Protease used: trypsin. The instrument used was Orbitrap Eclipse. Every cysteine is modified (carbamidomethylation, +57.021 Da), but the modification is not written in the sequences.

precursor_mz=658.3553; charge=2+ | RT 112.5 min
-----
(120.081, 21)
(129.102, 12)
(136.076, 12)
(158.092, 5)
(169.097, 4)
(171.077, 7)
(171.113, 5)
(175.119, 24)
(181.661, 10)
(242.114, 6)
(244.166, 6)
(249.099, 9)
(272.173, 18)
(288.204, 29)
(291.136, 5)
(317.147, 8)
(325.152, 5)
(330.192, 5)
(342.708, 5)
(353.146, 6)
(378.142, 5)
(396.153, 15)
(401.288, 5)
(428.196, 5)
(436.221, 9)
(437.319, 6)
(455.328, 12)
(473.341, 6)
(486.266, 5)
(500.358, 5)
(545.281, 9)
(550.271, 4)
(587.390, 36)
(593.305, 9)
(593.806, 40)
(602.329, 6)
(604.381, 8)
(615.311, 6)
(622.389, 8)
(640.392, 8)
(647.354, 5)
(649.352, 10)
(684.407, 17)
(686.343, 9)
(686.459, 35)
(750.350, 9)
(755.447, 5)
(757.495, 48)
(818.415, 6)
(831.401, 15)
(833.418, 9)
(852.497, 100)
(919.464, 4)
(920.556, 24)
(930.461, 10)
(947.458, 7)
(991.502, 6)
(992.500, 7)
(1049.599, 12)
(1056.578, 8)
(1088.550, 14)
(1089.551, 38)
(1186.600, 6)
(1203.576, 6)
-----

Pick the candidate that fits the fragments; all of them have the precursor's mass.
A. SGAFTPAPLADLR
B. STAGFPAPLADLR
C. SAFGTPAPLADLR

It's B: STAGFPAPLADLR. b and y ions matched in the spectrum: 6 for A, 8 for B and 6 for C.

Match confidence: 0.99
Fragment ions:
mz,ion
120.081,immonium F
158.092,y1-NH3
171.077,b2-H2O
175.119,y1
242.114,b3-H2O
288.204,y2
317.147,b4
342.708,y6 2+
649.352,precursor-H2O 2+
684.407,y6
755.447,y7
852.497,y8
1056.578,y10
Looks chimeric with: VRDYINGEQFAELM(+15.99)DR/3 at m/z 657.98, with y4 550.271, b5 647.354, y6 750.350, b7 818.415, b8 947.458